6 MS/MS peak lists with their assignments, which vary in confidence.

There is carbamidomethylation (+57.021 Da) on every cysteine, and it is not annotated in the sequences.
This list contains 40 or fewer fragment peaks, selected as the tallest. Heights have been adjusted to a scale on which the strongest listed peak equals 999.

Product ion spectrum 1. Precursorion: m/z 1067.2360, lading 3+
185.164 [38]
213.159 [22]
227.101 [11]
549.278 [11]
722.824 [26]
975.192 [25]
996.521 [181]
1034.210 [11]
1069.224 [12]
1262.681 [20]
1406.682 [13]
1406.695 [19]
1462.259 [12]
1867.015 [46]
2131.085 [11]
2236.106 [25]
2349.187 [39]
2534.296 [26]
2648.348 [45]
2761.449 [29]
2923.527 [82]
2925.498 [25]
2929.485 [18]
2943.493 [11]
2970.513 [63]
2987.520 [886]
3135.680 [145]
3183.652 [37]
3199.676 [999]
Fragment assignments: [(549.28, "y4"), (2236.11, "y20"), (2349.19, "y21 +L"), (2534.30, "y23 +GK"), (2648.35, "y24 +N"), (2761.45, "y25 +L"), (2987.52, "y27 +PE"), (1034.21, "y28+++ +I"), (213.16, "b2 +VI"), (2923.53, "y27-CH4SO"), (2970.51, "y27-NH3"), (185.16, "a2"), (3199.68, "precursor"), (227.10, "int. PE")]
Suggested sequence: VIPELNGKLTGM(ox)AFRVPTPNVSVVDLTCR
How sure: probable, 90%
Modified residues: oxidation on M12
Explained intensity: 79%
Backbone bonds with an ion: 8 of 28
Order not shown by the fragments: P3-E4, G7-K8, T10-D25, L26-R29

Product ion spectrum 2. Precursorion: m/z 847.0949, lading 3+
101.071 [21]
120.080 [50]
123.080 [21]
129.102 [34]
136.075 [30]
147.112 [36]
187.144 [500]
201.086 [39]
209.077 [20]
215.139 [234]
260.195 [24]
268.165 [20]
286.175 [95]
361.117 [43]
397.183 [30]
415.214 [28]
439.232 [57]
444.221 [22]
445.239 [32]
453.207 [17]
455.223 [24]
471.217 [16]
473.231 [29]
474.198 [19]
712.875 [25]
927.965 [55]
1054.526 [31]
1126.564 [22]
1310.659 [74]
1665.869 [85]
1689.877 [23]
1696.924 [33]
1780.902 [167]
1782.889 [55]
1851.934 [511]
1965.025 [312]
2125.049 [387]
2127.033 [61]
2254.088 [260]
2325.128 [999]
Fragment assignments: [(147.11, "y1 +K"), (260.20, "y2 +I"), (1310.66, "y13"), (1665.87, "y16 +ELI"), (1780.90, "y17 +D"), (1851.93, "y18 +A"), (1965.03, "y19 +L"), (2125.05, "y20 +C"), (2254.09, "y21 +E"), (2325.13, "y22 +A"), (215.14, "b2 +TI"), (286.18, "b3 +A"), (415.21, "b4 +E"), (129.10, "y1-H2O"), (455.22, "y9-NH3++"), (1054.53, "y20-NH3++"), (268.17, "b3-H2O"), (187.14, "a2"), (201.09, "int. AE"), (361.12, "int. AEC"), (474.20, "int. IAEC"), (136.08, "imm. Y")]
Suggested sequence: TIAECLADELINAAKGSSNSYAIK
How sure: probable, 90%
Modified residues: only the fixed ones
Explained intensity: 87%
Backbone bonds with an ion: 10 of 23
Order not shown by the fragments: T1-I2, E9-I11, N12-A22

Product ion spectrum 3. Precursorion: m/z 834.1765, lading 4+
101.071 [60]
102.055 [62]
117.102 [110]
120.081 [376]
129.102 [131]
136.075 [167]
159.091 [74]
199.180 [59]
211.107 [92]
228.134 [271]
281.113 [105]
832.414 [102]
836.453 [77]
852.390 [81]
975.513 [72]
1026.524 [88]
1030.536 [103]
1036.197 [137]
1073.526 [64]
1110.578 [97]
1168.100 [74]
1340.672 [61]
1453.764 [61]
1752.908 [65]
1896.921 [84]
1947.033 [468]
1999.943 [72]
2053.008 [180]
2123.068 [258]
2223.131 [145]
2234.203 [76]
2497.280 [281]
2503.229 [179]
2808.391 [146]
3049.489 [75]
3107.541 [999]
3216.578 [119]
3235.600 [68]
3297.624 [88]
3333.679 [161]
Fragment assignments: [(852.39, "y7"), (1026.52, "y18++"), (2123.07, "y19 +A"), (1168.10, "y21++ +LV"), (2808.39, "y25"), (3049.49, "y28 +GAL"), (1036.20, "y29+++ +G"), (228.13, "b2 +VQ"), (129.10, "y1-H2O"), (3216.58, "y30-H2O"), (211.11, "b2-NH3"), (3333.68, "precursor"), (101.07, "imm. Q"), (102.06, "imm. E"), (120.08, "imm. F"), (136.08, "imm. Y")]
Suggested sequence: VQGGALEESQLVAGVAFKKTFSYAGFEM(ox)QPK
How sure: possible, 60%

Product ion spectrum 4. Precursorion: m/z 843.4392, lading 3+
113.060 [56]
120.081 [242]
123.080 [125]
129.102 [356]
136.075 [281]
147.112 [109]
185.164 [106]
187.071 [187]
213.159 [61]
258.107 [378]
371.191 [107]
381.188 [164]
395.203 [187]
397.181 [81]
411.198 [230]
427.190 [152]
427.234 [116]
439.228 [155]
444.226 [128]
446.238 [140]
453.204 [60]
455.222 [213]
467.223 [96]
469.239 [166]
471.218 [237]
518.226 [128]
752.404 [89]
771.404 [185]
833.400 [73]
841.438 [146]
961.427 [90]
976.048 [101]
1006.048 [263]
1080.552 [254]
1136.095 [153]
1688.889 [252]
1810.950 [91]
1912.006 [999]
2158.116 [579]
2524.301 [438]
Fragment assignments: [(147.11, "y1 +K"), (771.40, "y8"), (1810.95, "y18"), (1912.01, "y19 +T"), (1006.05, "y20++ +V"), (2158.12, "y21 +M(ox)"), (1136.10, "y22++ +L"), (187.07, "b2 +DA"), (258.11, "b3 +A"), (371.19, "b4 +L"), (518.23, "b5 +M(ox)"), (129.10, "y1-H2O")]
Suggested sequence: DAALM(ox)VTNDGATILKNIGVDNPAAK
How sure: probable, 90%
Modified residues: oxidation on M5
Explained intensity: 44%
Backbone bonds with an ion: 8 of 24
Taxon: Mus musculus
Order not shown by the fragments: D1-A2, N8-I17, G18-A24

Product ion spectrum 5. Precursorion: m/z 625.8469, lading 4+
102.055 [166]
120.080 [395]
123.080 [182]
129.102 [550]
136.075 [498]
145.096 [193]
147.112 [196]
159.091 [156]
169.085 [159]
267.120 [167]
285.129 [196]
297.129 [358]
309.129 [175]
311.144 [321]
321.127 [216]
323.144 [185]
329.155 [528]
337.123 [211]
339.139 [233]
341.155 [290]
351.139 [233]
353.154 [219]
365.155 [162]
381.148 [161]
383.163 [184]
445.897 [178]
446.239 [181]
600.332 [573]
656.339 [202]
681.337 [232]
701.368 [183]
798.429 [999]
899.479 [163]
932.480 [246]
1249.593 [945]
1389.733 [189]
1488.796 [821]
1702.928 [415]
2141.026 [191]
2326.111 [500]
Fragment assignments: [(147.11, "y1 +K"), (600.33, "y6"), (798.43, "y8 +PT"), (899.48, "y9 +T"), (1488.80, "b14"), (1702.93, "b16 +IT"), (129.10, "y1-H2O"), (102.06, "imm. E"), (136.08, "imm. Y")]
Suggested sequence: LKDQTDGKYVLVAGITPTPLGEGK
How sure: possible, 60%

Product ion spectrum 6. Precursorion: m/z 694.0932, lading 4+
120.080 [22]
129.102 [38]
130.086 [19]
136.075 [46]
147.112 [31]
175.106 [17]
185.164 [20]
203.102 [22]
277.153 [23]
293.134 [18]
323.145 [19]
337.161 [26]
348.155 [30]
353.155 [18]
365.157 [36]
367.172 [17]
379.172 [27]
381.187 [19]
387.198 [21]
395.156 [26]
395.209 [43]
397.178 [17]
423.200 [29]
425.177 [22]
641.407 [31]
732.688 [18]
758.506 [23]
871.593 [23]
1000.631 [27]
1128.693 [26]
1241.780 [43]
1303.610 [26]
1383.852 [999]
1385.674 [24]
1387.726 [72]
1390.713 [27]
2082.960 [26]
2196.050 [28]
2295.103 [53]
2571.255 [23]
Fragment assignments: [(147.11, "y1 +K"), (641.41, "y5"), (2082.96, "y17"), (2196.05, "y18 +L"), (732.69, "y18+++"), (2295.10, "y19 +V"), (2571.26, "y21 +YL"), (203.10, "b2 +TT"), (129.10, "y1-H2O"), (130.09, "y1-NH3"), (348.16, "b3-H2O"), (175.11, "a2"), (120.08, "imm. F"), (136.08, "imm. Y")]
Suggested sequence: TTYLVLDEADRM(ox)LDM(ox)GFEPQIRK
How sure: probable, 90%
Modified residues: oxidation on M12 and oxidation on M15
Explained intensity: 20%
Backbone bonds with an ion: 6 of 22
Order not shown by the fragments: Y3-L4, D7-E18, P19-R22

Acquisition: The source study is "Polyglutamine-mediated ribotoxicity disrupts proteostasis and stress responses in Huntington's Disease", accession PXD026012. Species in the dataset: Homo sapiens and Mus musculus. The protein sample was treated with trypsin for digestion. Charge deconvolution was applied to those fragments whose charge was readable.